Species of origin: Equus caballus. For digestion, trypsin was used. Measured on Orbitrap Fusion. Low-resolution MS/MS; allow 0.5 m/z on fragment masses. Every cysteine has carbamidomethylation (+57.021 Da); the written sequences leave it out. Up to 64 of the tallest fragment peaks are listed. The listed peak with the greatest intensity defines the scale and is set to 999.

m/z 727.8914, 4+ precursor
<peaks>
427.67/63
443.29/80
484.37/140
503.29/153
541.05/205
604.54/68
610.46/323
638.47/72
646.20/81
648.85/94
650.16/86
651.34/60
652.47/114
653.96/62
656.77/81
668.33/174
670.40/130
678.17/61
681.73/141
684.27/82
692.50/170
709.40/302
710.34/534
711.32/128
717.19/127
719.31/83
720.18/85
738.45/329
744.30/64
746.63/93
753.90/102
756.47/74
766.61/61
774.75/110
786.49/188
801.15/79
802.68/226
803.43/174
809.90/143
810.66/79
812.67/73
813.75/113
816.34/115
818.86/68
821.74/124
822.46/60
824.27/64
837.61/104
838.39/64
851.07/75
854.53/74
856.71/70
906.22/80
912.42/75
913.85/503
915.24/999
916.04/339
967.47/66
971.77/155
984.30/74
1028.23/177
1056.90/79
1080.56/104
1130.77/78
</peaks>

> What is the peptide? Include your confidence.
GLGSKPSQVLLPLWAAGHSPDFFGSALR
Conf.: 99%
Other contenders: nothing close

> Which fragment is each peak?
mz,ion
443.29,b5
484.37,b10++
503.29,y5
541.05,b11++
610.46,y17+++
646.20,b13++ or y12++
650.16,y6
717.19,y14++
738.45,b8-NH3 or b14++
753.90,b22+++
774.75,b15++
809.90,y15++ or b16++
854.53,b9
912.42,y8
913.85,y26+++
915.24,y17++
967.47,b10
971.77,y18++
1028.23,y19++
1080.56,b11

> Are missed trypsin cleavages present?
Zero.

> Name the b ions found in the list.
b5, b9, b10, b11, b15 and b22.

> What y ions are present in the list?
y5, y6, y8, y14, y17, y18, y19 and y26.